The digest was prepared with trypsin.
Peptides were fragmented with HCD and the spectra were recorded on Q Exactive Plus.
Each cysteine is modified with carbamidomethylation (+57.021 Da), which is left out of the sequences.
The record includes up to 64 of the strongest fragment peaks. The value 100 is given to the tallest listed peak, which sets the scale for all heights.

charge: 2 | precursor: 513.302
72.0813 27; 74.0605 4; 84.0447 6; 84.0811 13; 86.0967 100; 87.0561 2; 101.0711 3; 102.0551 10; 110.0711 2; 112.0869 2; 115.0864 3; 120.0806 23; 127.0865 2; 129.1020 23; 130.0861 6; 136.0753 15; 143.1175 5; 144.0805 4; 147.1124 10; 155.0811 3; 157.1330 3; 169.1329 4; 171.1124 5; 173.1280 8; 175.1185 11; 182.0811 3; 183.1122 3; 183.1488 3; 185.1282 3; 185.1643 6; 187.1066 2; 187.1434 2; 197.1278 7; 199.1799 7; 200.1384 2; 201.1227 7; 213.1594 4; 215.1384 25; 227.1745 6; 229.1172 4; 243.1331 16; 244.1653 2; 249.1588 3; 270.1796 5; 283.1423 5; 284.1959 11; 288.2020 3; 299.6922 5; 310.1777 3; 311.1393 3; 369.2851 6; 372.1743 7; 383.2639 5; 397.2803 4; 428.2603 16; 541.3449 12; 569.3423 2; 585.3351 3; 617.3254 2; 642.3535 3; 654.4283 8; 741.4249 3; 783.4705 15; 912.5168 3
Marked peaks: {"y2": 215.1384, "y4": 428.2603, "y5": 541.3449, "y6": 654.4283, "y7": 783.4705, "y8": 912.5168, "b2": 243.1331, "b3": 372.1743, "y2-H2O": 197.1278, "internal-LG-CO": 143.1175, "internal-LG": 171.1124, "internal-LL-CO": 199.1799, "internal-LL": 227.1745, "internal-LLG": 284.1959, "immonium V": 72.0813, "immonium E-H2O": 84.0447, "immonium L/I": 86.0967, "immonium E": 102.0551, "immonium R-NH3": 112.0869}
Peptide call: LEELLGRPV
Assignment confidence: very strong, 99%
Close rivals: none in contention
Modified residues: none
Theoretical neutral mass: 1024.5917 Da
Share of listed intensity explained: 55%
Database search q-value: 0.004
Precursor neutral mass: 1024.589 Da
Termini: one end was not made by the enzyme